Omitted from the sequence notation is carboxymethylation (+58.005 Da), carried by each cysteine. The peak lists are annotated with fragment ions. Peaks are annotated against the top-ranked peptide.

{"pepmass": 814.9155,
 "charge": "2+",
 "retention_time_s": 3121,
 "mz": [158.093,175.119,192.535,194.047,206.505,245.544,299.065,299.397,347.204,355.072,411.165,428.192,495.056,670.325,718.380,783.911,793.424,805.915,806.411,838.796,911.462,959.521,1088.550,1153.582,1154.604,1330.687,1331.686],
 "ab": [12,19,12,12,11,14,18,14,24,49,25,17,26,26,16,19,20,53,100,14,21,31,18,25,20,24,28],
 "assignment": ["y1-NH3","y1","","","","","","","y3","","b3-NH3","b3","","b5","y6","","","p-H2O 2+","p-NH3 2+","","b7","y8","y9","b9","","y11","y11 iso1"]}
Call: (+27.99)-NRELELQLEEATR
Reliability: high, 85%
Not ruled out: another sequence or form - very low, 15%
Modified residues: formylation on the N-terminus
Calculated mass: 1627.8166 Da
Error: -0.1 ppm
Intensity explained: 66%
Source protein: Paramyosin (MEDL_24660, A0A8S3RM96)
Protein's organism: Mytilus edulis

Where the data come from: The biological material was derived from Mytilus edulis. Enzyme used for proteolysis: trypsin. What were the spectra measured on? Orbitrap Fusion.